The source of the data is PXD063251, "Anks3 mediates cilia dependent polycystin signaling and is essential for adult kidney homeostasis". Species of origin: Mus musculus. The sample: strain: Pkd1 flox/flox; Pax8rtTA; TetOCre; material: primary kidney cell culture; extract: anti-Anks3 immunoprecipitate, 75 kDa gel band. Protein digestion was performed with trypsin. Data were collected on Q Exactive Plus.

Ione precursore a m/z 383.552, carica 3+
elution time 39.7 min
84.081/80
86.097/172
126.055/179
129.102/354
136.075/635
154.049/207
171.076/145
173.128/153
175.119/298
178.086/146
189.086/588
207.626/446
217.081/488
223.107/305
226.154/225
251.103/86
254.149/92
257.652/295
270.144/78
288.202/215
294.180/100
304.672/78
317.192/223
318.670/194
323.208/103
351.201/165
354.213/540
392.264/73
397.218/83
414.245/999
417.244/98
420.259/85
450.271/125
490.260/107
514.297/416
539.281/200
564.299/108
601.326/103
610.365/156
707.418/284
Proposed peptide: SEPKPPVPAAR 0.99
Modified residues: none
Formula: C51H85N15O15
Calculated mass: 1147.6350 Da
Explained intensity: 55%
Backbone bonds with an ion: 7 of 10
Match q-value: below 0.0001
Source protein: Rab11 family-interacting protein 1 (Rab11fip1, Q9D620)
Position in protein: 517-527
Organism: Mus musculus
Marked peaks:
- 414.25: y4
- 189.09: a2
- 354.21: y7²⁺
- 217.08: b2
- 207.63: y4²⁺
- 175.12: y1
- 707.42: y7
- 226.15: int. PK
- 317.19: y3
- 539.28: b5
- 318.67: b6²⁺
- 610.37: y6
- 323.21: int. PKP
- 294.18: int. PPV
- 420.26: int. PKPP
- 397.22: y4-NH3
- 84.08: imm K-NH3
- 270.14: b5²⁺